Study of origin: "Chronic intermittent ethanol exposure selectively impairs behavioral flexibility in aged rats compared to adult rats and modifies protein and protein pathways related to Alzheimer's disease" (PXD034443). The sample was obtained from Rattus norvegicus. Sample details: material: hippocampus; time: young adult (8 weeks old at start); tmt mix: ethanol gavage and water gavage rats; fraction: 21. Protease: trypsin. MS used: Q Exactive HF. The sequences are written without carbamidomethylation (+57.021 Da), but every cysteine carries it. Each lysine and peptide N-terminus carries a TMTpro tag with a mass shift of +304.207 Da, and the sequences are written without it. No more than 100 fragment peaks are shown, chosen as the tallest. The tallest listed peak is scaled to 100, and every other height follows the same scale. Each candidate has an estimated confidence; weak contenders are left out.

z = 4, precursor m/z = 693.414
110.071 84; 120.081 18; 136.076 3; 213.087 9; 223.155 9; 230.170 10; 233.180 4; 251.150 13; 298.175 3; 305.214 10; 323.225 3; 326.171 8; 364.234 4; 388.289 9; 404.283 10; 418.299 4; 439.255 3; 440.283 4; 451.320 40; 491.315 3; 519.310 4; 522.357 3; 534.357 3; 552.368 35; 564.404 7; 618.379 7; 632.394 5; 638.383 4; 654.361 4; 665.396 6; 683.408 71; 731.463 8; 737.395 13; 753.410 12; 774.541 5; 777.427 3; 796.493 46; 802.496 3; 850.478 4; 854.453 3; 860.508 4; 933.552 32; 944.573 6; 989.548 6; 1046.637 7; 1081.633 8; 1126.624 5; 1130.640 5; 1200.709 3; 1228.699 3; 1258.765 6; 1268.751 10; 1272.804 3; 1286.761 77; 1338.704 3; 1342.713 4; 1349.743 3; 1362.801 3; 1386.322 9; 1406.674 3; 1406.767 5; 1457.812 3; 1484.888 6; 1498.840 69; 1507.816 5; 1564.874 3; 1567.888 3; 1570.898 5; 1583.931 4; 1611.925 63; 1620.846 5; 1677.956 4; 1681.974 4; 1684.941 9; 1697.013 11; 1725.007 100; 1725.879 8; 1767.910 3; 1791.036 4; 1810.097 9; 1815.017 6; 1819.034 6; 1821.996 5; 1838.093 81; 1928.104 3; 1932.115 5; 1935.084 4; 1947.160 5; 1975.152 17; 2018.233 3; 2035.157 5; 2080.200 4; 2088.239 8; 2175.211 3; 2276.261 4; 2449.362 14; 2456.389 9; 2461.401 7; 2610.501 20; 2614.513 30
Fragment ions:
- y1 +K, 451.320
- y2 +T, 552.368
- y3 +M, 683.408
- y4 +L, 796.493
- y5 +H, 933.552
- y6 +L, 1046.637
- y8 +LL, 1272.804
- y10 +PD, 1484.888
- y12 +TK, 2018.233
- b1 +V, 404.283
- b2 +S, 491.315
- b3 +F, 638.383
- b4 +D, 753.410
- b5 +T, 854.453
- b6 +K, 1286.761
- b8 +PD, 1498.840
- b9 +L, 1611.925
- b10 +L, 1725.007
- b11 +L, 1838.093
- b12 +H, 1975.152
- b13 +L, 2088.239
- y2-H2O, 534.357
- y3-H2O, 665.396
- b6-H2O, 1268.751
- a6, 1258.765
- a9, 1583.931
- a10, 1697.013
- a11, 1810.097
- a12, 1947.160
- internal PD, 213.087
- internal LH-CO, 223.155
- internal LH, 251.150
- internal PDL, 326.171
- internal LLH, 364.234
- internal PDLL, 439.255
- H immonium, 110.071
- F immonium, 120.081
- intact tag, 305.214
Sequence: VSFDTKPDLLLHLMTK
Estimated confidence: near certain, 99%
Matched intensity: 72%
Source protein: Transient receptor potential cation channel subfamily M member 3 (Trpm3, A0A8I6ALW5)
Species: Rattus norvegicus
Residues whose order the peaks leave open: P7-D8